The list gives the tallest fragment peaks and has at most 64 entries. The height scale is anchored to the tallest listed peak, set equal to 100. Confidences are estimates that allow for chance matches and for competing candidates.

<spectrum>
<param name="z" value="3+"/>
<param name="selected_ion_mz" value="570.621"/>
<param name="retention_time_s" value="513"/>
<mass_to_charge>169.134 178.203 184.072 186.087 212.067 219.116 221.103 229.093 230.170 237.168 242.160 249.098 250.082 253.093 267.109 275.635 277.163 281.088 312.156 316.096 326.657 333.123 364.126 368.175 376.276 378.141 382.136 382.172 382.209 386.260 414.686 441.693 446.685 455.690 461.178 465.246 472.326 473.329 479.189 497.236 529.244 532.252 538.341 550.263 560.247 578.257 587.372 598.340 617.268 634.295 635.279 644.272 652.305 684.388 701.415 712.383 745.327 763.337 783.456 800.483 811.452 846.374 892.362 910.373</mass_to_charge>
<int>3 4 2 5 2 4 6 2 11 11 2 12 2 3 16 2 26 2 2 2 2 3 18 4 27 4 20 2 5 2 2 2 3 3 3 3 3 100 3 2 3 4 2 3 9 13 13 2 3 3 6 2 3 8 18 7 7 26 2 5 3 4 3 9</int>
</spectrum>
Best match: EHDPVGQM[Oxidation]VNNPK[TMT6plex]
Confidence in the match: firm
Modified residues: oxidation on M8 and a TMT 6/10/11-plex tag on K13; Intensity explained: 78%; Bonds covered: 11 of 12; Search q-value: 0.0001; Protein: Exportin-2 (Cse1l, Q9ERK4); Position in protein: 913-925
Marked peaks: 186.087 internal GQ, 229.093 internal NN, 230.170 tag ion, 237.168 y2++, 249.098 b2-H2O, 253.093 internal HD, 267.109 b2, 312.156 internal DPV, 333.123 internal GQM[Oxidation], 364.126 b3-H2O, 376.276 y1, 382.136 b3, 382.172 b7++, 382.209 internal PVGQ, 446.685 b8-H2O++, 455.690 b8++, 461.178 b4-H2O, 473.329 y2, 479.189 b4, 529.244 internal PVGQM[Oxidation], 550.263 a5, 560.247 b5-H2O, 578.257 b5, 587.372 y3, 617.268 b6-H2O, 635.279 b6, 684.388 y4-NH3, 701.415 y4, 745.327 b7-H2O, 763.337 b7, 783.456 y5-NH3, 800.483 y5, 846.374 b8-CH4SO, 892.362 b8-H2O, 910.373 b8

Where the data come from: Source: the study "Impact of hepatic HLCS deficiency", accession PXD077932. The sample analysed here came from Mus musculus. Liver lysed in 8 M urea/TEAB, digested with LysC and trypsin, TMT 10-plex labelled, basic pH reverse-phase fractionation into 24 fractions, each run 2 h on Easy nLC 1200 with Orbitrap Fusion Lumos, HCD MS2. Conditions of this sample: run type: fraction series; material: liver; genotype: Hlcs floxed; time: 24 h fasted; tmt mix: eGFP-injected control and iCre-injected Hlcs liver knockout; fraction: 1. Cleaved with trypsin. Instrument = Orbitrap Fusion Lumos; fragmentation = HCD.